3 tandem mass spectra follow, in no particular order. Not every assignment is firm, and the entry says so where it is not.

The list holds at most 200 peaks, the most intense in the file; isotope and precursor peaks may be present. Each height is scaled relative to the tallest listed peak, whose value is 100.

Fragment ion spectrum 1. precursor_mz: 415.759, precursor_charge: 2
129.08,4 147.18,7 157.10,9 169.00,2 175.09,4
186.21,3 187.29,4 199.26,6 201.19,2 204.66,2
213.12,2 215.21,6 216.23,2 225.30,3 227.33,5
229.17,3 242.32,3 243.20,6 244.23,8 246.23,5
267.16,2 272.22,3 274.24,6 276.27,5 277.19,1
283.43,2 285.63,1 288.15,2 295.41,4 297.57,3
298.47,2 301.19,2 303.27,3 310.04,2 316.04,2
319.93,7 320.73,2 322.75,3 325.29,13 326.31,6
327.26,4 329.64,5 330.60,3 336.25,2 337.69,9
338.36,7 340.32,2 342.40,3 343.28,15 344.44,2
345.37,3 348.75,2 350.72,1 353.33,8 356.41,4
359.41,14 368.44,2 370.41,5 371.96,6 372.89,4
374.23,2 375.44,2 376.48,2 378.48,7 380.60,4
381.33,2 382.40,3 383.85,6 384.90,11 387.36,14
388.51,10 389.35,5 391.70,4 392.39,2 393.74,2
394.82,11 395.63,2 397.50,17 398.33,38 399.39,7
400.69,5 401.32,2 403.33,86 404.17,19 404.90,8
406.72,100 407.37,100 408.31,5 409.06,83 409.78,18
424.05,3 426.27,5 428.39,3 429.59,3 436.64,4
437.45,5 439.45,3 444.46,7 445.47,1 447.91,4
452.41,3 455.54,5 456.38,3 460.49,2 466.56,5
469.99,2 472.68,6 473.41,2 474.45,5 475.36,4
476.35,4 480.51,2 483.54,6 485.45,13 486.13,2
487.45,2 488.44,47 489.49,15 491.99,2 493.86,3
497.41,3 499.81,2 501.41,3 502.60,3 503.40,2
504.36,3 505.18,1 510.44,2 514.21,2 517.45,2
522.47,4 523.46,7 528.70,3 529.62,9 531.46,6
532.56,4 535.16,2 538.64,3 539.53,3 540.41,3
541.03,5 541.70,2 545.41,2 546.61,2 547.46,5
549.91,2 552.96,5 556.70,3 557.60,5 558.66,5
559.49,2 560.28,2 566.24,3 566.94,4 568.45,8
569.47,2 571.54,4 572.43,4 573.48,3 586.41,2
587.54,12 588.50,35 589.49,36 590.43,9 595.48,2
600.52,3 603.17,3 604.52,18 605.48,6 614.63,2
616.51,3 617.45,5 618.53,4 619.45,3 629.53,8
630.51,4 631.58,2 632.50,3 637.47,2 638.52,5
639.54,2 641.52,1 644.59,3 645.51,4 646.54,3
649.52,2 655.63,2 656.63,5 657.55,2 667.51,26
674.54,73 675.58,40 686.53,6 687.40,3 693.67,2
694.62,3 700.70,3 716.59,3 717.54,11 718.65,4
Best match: GVSVTLVR
Certainty: medium, 80%
Observed mass: 829.503 Da
Peaks accounted for:
b_2	157.10
b_3	244.23
b_4-H2O	325.29
b_4	343.28
y_3	387.36
p-H2O++	406.72
y_4	488.44
y_4 isotope	489.49
y_5	587.54
b_7-H2O	638.52
b_7-H2O isotope	639.54
y_6	674.54
y_6 isotope	675.58

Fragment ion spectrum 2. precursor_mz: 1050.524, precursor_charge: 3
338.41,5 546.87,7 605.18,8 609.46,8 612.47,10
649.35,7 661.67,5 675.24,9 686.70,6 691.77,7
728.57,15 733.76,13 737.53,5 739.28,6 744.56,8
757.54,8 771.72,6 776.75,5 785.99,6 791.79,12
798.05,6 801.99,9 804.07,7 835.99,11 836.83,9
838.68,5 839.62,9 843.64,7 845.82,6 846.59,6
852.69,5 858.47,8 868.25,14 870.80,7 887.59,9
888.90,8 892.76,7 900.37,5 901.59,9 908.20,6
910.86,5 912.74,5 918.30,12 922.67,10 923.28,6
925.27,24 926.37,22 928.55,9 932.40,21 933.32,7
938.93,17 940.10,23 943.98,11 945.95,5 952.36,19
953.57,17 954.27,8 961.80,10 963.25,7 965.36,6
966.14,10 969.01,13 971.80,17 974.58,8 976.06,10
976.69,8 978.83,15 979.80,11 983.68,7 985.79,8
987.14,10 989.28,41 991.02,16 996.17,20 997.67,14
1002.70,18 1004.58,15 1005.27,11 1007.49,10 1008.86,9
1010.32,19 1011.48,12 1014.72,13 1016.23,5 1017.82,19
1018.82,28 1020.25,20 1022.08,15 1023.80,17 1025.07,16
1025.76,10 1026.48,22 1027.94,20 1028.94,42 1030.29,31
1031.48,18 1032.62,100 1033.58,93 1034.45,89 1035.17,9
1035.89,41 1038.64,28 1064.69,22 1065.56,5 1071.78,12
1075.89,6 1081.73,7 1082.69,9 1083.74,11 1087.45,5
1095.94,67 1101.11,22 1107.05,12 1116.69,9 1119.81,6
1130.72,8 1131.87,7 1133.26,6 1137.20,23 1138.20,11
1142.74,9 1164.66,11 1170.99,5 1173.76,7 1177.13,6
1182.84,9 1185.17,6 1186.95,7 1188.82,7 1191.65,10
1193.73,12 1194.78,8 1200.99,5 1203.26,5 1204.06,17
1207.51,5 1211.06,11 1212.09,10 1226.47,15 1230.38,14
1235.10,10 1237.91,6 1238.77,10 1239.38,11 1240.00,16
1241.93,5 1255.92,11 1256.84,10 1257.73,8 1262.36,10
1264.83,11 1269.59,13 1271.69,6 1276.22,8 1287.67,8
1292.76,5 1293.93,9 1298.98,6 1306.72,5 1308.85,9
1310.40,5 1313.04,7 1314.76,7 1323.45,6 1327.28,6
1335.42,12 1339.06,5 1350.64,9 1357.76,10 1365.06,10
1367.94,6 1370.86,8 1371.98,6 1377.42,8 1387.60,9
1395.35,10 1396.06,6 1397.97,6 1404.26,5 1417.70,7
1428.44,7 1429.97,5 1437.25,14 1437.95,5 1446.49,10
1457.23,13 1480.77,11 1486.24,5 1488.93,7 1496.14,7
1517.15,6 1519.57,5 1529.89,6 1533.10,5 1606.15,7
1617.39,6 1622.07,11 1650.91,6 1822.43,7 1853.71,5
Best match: unidentified
Observed mass: 3148.550 Da

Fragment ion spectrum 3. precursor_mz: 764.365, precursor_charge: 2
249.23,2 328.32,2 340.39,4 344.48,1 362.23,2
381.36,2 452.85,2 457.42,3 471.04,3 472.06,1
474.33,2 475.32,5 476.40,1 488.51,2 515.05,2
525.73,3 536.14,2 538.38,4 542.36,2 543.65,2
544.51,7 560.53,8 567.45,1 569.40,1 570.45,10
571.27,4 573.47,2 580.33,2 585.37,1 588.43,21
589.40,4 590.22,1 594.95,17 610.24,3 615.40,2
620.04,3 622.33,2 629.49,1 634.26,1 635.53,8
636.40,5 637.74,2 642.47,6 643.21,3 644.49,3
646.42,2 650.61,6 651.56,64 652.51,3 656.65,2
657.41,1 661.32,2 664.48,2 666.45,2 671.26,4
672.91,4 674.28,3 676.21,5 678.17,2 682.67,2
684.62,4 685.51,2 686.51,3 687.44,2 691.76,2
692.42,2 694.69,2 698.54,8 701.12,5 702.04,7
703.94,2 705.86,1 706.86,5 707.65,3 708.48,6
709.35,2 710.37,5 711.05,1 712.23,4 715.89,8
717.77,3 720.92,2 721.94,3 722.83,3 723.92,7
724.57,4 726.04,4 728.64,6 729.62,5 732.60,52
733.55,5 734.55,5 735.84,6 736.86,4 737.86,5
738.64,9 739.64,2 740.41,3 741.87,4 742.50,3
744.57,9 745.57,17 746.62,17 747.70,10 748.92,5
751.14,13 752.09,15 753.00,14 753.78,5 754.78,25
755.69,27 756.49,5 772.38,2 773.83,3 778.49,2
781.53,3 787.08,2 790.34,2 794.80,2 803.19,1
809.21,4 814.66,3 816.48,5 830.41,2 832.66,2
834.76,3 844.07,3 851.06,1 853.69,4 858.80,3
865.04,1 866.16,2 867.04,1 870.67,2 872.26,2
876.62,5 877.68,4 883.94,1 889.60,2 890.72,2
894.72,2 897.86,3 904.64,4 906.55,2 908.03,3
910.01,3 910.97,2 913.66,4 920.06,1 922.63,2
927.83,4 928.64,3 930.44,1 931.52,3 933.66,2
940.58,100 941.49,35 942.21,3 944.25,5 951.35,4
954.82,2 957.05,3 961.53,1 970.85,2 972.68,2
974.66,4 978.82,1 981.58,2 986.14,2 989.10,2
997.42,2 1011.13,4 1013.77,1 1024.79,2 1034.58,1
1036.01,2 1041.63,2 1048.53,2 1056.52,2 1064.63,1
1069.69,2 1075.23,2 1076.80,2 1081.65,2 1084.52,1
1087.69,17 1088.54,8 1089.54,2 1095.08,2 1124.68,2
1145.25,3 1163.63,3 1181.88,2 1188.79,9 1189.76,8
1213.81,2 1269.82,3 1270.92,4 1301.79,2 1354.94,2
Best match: not identified
Observed mass: 1526.715 Da

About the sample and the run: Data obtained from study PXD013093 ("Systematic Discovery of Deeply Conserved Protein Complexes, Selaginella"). This sample is of Selaginella moellendorffii origin. Digestion enzyme: trypsin. Instrument | Orbitrap Fusion Lumos. MS2 resolution: low (0.5 m/z tolerance).